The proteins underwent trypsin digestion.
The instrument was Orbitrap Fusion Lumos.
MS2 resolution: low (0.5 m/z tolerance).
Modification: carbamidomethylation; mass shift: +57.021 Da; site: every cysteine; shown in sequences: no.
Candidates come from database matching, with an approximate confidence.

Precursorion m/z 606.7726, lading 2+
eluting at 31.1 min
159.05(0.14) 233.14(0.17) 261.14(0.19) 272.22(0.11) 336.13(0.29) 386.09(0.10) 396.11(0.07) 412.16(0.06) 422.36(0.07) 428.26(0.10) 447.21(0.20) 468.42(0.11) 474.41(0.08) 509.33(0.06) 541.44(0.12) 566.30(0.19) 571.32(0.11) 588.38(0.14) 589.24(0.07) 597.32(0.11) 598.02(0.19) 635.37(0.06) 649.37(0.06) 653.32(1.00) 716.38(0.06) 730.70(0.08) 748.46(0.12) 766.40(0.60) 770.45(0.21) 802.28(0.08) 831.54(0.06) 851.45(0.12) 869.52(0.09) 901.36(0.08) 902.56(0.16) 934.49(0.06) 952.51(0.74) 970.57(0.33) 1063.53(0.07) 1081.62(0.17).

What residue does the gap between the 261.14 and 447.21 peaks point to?
Peak-to-peak difference 186.07; matches tryptophan (W), residue mass 186.08.

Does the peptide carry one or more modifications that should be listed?
The answer is no.

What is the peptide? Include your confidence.
MEWISGSMGSK
Confidence: firm
Other possibilities: -

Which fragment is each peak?
653.32 y7, 952.51 y9, 766.40 y8, 447.21 b3, 598.02 precursor-H2O++, 566.30 y6, 261.14 b2, 233.14 a2, 1081.62 y10, 159.05 immonium W, 541.44 y10++, 748.46 y8-H2O, 422.36 y4, 1063.53 y10-H2O, 509.33 y5, 934.49 y9-H2O, 635.37 y7-H2O